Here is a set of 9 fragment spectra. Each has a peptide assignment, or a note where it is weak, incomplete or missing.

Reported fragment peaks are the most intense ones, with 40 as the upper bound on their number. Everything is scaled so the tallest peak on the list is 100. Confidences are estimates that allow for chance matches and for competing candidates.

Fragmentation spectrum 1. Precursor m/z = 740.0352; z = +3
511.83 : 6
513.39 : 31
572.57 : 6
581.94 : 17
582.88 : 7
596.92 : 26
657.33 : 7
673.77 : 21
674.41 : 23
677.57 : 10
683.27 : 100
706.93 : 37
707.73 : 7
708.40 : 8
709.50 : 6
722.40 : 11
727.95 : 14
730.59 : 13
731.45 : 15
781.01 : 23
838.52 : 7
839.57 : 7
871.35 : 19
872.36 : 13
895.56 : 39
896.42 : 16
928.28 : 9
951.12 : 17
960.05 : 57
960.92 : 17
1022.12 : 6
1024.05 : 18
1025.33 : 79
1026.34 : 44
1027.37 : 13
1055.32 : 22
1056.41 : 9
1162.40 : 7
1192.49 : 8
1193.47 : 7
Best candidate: VAKENDVDAIHPGYGFLSER as its M+1 isotope - almost certain, 98%
Modifications: none | Source protein: Pyruvate carboxylase (BEMITA_LOCUS11534, A0A7S5HG27)
Ions assigned: y18(3+) at 683.27; y9 at 1025.33; y17(2+) at 960.05; y9 M+1 at 1026.34; y16(2+) at 895.56; y19(3+) at 706.93; y9(2+) at 513.39; b11(2+) at 596.92; y14(2+) at 781.01; b10 at 1055.32; y12(2+) or b13(2+) at 673.77; y7 or b8 at 871.35; y18(2+) at 1024.05; y10(2+) at 581.94; y13(2+) at 731.45; y13-18(2+) at 722.40; b10 M+1 at 1056.41; y8 at 928.28; y6 at 708.40; b11 at 1192.49; b6 at 657.33; y10 at 1162.40; y15(2+) at 838.52; b11 M+1 at 1193.47; b19(2+) at 1022.12

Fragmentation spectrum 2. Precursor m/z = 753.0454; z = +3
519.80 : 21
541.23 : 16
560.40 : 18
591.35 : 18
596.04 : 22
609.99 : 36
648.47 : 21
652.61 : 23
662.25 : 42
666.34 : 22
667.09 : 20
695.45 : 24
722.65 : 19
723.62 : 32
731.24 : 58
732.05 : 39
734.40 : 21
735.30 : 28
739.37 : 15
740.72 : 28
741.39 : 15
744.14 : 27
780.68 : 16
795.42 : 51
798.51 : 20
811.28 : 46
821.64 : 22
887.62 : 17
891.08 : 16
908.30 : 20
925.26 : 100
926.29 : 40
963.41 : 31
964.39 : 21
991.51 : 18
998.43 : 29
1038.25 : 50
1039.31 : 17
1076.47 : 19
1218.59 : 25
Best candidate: FKVSYGLPVGAVINC[Methylthio]ADNTGGK as its M+1 isotope - highly likely, 90%
Modifications: methylthio (MMTS) blocking on C15 | Source protein: Large ribosomal subunit protein uL14 (BEMITA_LOCUS13138, A0A9P0AMC9)
Ions assigned: y9 at 925.26; y15(2+) at 731.24; b7 at 795.42; y10 at 1038.25; y8 at 811.28; y7 at 662.25; y9 M+1 at 926.29; b12(2+) at 609.99; b14(2+) at 723.62; b19(2+) at 998.43; b12 at 1218.59; b13(2+) at 666.34; y10(2+) at 519.80; y9-17 at 908.30; b11(2+) or y11-18(2+) at 560.40; b9 at 991.51; y6 at 591.35; y10 M+1 at 1039.31; b17(2+) at 891.08

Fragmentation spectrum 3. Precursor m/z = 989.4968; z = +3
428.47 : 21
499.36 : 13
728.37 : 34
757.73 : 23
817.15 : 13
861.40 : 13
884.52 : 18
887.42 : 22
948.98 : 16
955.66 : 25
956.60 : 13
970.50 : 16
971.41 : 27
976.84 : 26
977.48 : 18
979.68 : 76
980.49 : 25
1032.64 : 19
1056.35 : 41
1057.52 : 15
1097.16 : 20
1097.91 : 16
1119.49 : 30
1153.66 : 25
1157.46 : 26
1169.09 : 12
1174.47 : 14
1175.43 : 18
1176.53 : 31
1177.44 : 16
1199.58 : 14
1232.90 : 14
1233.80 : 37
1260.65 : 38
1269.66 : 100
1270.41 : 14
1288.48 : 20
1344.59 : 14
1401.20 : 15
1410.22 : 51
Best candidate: SKIVEFLQSMNEISAMTGDGVNDAPALK as its M+1 isotope - highly likely, 90%
Modifications: none | Source protein: Calcium-transporting ATPase (BEMITA_LOCUS8786, A0A9P0AED8)
Ions assigned: y24(2+) or b24(2+) at 1269.66; b27(2+) at 1410.22; y11 at 1056.35; b23(2+) at 1233.80; y7 at 728.37; b22(2+) at 1176.53; b21(2+) at 1119.49; y12 at 1157.46; b17(2+) at 955.66; y4 or b4 at 428.47; y13 at 1288.48; b9 at 1032.64; y9 at 884.52; y11 M+1 at 1057.52; b27-18(2+) at 1401.20; y5 at 499.36

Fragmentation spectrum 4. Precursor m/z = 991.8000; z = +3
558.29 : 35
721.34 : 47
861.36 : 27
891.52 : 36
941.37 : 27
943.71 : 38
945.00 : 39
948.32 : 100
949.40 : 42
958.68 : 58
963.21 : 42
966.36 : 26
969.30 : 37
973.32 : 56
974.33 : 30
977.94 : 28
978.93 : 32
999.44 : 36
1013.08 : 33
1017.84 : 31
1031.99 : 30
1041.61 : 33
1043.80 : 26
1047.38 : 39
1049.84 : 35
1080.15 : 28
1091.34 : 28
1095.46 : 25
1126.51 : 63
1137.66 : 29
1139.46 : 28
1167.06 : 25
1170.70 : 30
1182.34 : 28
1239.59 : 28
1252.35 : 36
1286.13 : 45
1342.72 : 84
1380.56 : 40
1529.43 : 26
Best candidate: LMEPVYQC[Methylthio]EIQC[Methylthio]PEVAVGGIYGVLNR as its M+1 isotope - highly likely, 90%
Modifications: methylthio (MMTS) blocking on C8 and methylthio (MMTS) blocking on C12 | Source protein: Elongation factor 2 (BEMITA_LOCUS321, A0A7S5LK64)
Ions assigned: y9 at 948.32; b24(2+) at 1342.72; b20(2+) at 1126.51; y6 at 721.34; b23(2+) at 1286.13; y9 M+1 at 949.40; b16(2+) at 963.21; b11 at 1380.56; y10 at 1047.38; b10 at 1252.35; y8 at 891.52; y5 at 558.29; b17(2+) at 1013.08; b18(2+) at 1041.61; b9 at 1139.46; b7 at 861.36; b12 at 1529.43

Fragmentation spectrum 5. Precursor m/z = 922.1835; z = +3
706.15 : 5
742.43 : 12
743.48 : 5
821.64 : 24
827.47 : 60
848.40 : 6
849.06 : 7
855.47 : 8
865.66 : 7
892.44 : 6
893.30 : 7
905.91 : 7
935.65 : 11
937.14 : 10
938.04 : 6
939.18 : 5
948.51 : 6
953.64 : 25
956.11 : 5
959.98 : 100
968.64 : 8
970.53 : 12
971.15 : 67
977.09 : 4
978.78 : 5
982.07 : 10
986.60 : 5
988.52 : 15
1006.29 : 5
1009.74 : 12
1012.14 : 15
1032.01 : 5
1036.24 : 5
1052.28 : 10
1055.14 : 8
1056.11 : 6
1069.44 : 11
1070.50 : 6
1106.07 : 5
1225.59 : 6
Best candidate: GLDPATTHVPVIGGHSGVTIIPVISQAK - highly likely, 90%
Modifications: none | Source protein: Malate dehydrogenase (BEMITA_LOCUS7551, A0A7S5HG64)
Ions assigned: y25(3+) at 827.47; b21(2+) at 1012.14; y7 at 742.43; y10 at 1069.44; y19(2+) at 937.14; y21(2+) at 1055.14; y8 at 855.47; y9 at 968.64; b9 at 892.44; y12 at 1225.59; b18(2+) at 848.40; y20(2+) at 986.60; y7 M+1 at 743.48

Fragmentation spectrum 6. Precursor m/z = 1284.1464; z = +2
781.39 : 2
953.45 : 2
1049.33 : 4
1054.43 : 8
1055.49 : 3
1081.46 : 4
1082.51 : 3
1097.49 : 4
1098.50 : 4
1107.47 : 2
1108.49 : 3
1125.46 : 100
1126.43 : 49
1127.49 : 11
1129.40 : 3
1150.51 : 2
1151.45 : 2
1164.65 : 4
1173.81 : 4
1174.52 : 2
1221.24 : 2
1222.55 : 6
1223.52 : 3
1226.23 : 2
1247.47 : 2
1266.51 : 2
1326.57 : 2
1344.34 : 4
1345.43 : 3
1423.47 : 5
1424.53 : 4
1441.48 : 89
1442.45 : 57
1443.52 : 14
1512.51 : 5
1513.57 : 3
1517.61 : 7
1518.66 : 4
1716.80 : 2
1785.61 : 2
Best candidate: RPAAATAAAATTAPPPTPTTANTTAASD as its M+1 isotope - highly likely, 90%
Modifications: none | Source protein: Uncharacterized protein (BEMITA_LOCUS430, A0A9P0G1D4)
Ions assigned: b13 at 1125.46; y15 at 1441.48; y15 M+1 at 1442.45; b13 M+1 at 1126.43; b12 at 1054.43; b17 at 1517.61; b14 at 1222.55; y16 at 1512.51; y15-18 at 1423.47; b17 M+1 at 1518.66; y11 at 1049.33; y14 at 1344.34; a13 at 1097.49; y16 M+1 at 1513.57; b12 M+1 at 1055.49; b14 M+1 at 1223.52; b13-17 at 1108.49; y14 M+1 at 1345.43; y13 at 1247.47; y19 at 1785.61; b13-18 at 1107.47; y12 at 1150.51; y14-18 at 1326.57; b11 at 953.45

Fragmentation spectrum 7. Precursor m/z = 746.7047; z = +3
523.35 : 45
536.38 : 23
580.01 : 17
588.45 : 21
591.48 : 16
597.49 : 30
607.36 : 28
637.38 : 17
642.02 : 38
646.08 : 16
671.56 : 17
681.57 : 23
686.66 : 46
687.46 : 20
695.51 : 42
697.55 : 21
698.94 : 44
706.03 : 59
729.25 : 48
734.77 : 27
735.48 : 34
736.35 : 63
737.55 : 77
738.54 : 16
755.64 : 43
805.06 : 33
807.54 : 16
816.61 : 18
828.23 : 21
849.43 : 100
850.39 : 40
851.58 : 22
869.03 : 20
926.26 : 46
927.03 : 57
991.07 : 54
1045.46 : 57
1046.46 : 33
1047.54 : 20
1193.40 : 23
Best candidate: no reliable match

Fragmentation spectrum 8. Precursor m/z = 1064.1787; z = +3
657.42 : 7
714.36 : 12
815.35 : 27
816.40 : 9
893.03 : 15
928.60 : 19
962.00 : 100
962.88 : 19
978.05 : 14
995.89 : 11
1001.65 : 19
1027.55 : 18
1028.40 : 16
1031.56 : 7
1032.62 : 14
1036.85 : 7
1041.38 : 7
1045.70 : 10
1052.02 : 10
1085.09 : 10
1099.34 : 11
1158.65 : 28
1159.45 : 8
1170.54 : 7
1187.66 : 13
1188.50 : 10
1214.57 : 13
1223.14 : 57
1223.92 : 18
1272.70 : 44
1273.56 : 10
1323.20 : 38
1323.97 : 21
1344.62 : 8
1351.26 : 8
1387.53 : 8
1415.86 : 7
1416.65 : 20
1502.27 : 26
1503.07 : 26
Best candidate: SVGDGETVEFDVVAGEKGNEAANVTGPGGEAVK as its M+1 isotope - almost certain, 99%
Modifications: none | Source protein: CSD domain-containing protein (BEMITA_LOCUS4728, A0A9P0F1Y9)
Ions assigned: y25(2+) at 1223.14; y26(2+) at 1272.70; y27(2+) at 1323.20; y24(2+) at 1158.65; y9 at 815.35; y31(2+) at 1502.27; y29(2+) at 1416.65; y20(2+) at 928.60; y22(2+) at 1027.55; y19(2+) at 893.03; y21(2+) at 978.05; y8 at 714.36; y12 at 1099.34; y23(2+) at 1085.09; b21(2+) at 1045.70; y9 M+1 at 816.40; b14-18 or y28(2+) at 1387.53; b28(2+) at 1344.62; b21-18(2+) at 1036.85; y13 at 1170.54; y7 at 657.42

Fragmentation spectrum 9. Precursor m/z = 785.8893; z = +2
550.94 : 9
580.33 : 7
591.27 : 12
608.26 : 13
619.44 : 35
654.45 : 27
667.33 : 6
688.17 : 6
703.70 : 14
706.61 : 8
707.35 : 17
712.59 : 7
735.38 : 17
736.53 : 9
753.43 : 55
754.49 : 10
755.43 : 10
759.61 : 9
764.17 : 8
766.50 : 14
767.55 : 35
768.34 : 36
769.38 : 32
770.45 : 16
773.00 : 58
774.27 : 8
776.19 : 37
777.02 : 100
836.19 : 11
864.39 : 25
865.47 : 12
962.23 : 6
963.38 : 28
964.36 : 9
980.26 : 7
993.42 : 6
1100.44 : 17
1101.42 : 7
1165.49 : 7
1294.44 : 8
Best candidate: M[Oxidation]KETAESYLGTPVK as its M+1 isotope - about even, 40%
Ions assigned: precursor-18(2+) at 776.19; y8 at 864.39; y8 M+1 at 865.47; y11 at 1165.49; b6-18 at 688.17; y9 at 993.42

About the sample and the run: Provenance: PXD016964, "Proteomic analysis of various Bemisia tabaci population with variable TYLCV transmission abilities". Sample: Bemisia tabaci. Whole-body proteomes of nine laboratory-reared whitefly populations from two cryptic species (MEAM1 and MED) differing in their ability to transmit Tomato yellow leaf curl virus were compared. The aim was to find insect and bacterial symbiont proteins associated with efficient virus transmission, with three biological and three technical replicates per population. Sample conditions: material: whole adult insects; medium: cotton seedlings. For digestion, trypsin was used. Spectrometer: LTQ Orbitrap Velos. Fragment m/z values are accurate only to about 0.5.